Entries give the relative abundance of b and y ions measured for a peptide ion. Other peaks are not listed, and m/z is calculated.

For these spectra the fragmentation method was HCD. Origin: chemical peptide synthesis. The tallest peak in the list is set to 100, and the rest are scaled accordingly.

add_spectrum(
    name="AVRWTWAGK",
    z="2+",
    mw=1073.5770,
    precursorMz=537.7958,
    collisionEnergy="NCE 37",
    mz=[204.1343, 147.1128, 800.4202, 614.3409, 871.4573, 275.1714, 928.4788, 327.2139, 171.1128, 461.2507, 904.4788, 513.2932, 400.7137, 748.3777, 562.2984, 307.6741, 452.7430, 502.2773],
    intensity=[100, 53, 51, 49, 43, 42, 35, 27, 13, 10, 9, 8, 7, 7, 5, 2, 2, 2],
    ann=["y2", "y1", "b6", "b5", "b7", "y3", "b8", "b3", "b2", "y4", "y7", "b4", "b6++", "y6", "y5", "b5++", "y7++", "y8++"]
)

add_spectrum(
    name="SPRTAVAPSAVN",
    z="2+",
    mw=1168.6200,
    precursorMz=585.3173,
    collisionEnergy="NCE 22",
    mz=[519.2905, 469.7563, 683.3835, 938.5054, 487.2511, 232.1292, 612.3464, 133.0608, 1037.5739, 558.2882, 434.2378, 867.4683, 303.1663, 390.7218, 513.2780],
    intensity=[100, 82, 48, 48, 37, 21, 20, 18, 18, 16, 6, 6, 3, 3, 2],
    ann=["b11++", "b10++", "b7", "b10", "y5", "y2", "b6", "y1", "b11", "y6", "b9++", "b9", "y3", "b8++", "b5"]
)

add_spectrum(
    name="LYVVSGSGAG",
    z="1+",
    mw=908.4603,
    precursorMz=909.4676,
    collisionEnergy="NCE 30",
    mz=[277.1547, 376.2231, 435.1834, 534.2518, 834.4356, 204.0979, 348.1514, 475.2915, 562.3235, 291.1299],
    intensity=[100, 79, 19, 12, 6, 5, 5, 5, 5, 4],
    ann=["b2", "b3", "y6", "y7", "b9", "y3", "y5", "b4", "b5", "y4"]
)

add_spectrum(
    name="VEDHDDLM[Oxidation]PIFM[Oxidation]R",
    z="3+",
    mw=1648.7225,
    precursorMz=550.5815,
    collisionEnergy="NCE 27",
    mz=[679.3596, 824.3421, 340.1834, 469.2228, 971.3775, 711.2580, 486.1924, 413.7011, 582.3068, 356.1327, 412.6747, 596.2311, 175.1190, 229.1183, 775.8344, 826.3950, 322.1544, 481.2041],
    intensity=[100, 58, 29, 26, 22, 15, 10, 6, 6, 4, 4, 3, 2, 2, 2, 2, 1, 1],
    ann=["y5", "b7", "y5++", "y3", "b8", "b6", "b8++", "y6++", "y4", "b6++", "b7++", "b5", "y1", "b2", "y12++", "y6", "y2", "b4"]
)

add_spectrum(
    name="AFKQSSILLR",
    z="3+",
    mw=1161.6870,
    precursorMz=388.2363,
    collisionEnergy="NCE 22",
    mz=[401.2871, 472.7980, 288.2030, 514.3712, 649.3304, 546.3322, 175.1190, 201.1472, 325.1689, 219.1128, 257.6892, 601.4032, 762.4145, 816.4938, 688.4352, 475.2664, 562.2984, 281.6528, 347.2078, 381.7109],
    intensity=[100, 33, 30, 30, 19, 18, 8, 8, 6, 5, 5, 5, 5, 5, 4, 3, 3, 2, 1, 1],
    ann=["y3", "y8++", "y2", "y4", "b6", "y9++", "y1", "y3++", "b6++", "b2", "y4++", "y5", "b7", "y7", "y6", "b4", "b5", "b5++", "b3", "b7++"]
)

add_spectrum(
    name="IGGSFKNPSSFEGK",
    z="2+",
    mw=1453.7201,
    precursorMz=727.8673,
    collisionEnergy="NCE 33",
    mz=[751.3621, 204.1343, 671.3253, 865.4050, 315.1663, 333.1768, 704.3726, 993.5000, 147.1128, 480.2453, 567.2773, 642.8146, 171.1128, 590.3297, 228.1343, 654.3093, 462.2347, 975.4894, 1140.5684, 1251.6005, 497.2536, 614.3038, 1122.5579, 1341.6433, 570.7878, 888.4574],
    intensity=[100, 93, 60, 53, 40, 28, 28, 28, 21, 21, 16, 16, 14, 14, 12, 12, 9, 9, 9, 9, 7, 7, 7, 7, 5, 5],
    ann=["y7", "y2", "y13++", "y8", "b4", "y3", "b7", "y9", "y1", "y4", "y5", "y12++", "b2", "b6", "b3", "y6", "b5", "b10", "y10", "b12", "y9++", "y11++", "b11", "y13", "y10++", "b9"]
)

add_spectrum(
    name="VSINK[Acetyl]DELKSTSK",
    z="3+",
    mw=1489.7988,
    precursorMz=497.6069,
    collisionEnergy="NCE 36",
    mz=[596.3144, 907.4731, 422.2245, 539.2930, 550.3195, 187.1077, 696.3724, 1191.6216, 234.1448, 1077.5786, 663.4036, 792.4462, 147.1128, 335.1925, 652.8564, 332.2054, 454.2402],
    intensity=[100, 82, 70, 44, 40, 37, 33, 33, 32, 31, 30, 29, 26, 21, 19, 5, 5],
    ann=["y10++", "y8", "y4", "y9++", "y5", "b2", "y12++", "y10", "y2", "y9", "y6", "y7", "y1", "y3", "y11++", "y6++", "y8++"]
)

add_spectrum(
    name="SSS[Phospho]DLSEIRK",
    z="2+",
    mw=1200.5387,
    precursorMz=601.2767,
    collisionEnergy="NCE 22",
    mz=[514.2446, 632.3726, 860.4836, 745.4567, 457.0966, 545.3406, 416.2980, 1055.4406, 303.2139, 430.7455, 175.0713, 147.1128, 570.1807, 786.2553, 342.0697, 557.7606, 1027.4819],
    intensity=[100, 87, 65, 49, 32, 30, 28, 28, 24, 24, 20, 19, 17, 12, 10, 9, 9],
    ann=["y8++", "y5", "y7", "y6", "b4", "y4", "y3", "b9", "y2", "y7++", "b2", "y1", "b5", "b7", "b3", "y9++", "y8"]
)

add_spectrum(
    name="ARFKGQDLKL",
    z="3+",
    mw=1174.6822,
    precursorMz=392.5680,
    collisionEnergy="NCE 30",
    mz=[402.2116, 132.1019, 803.4158, 260.1969, 228.1455, 375.2139, 522.8011, 458.7536, 503.3089, 344.6981, 916.4999, 280.6688, 373.2809, 688.3889, 488.3079, 560.3303, 673.3879, 401.2451, 252.1581, 474.7793],
    intensity=[100, 76, 63, 53, 35, 29, 29, 28, 28, 19, 19, 14, 13, 13, 9, 8, 4, 3, 2, 2],
    ann=["b7++", "y1", "b7", "y2", "b2", "b3", "b9++", "b8++", "b4", "b6++", "b8", "b5++", "y3", "b6", "y4", "b5", "y6", "y7++", "b4++", "y8++"]
)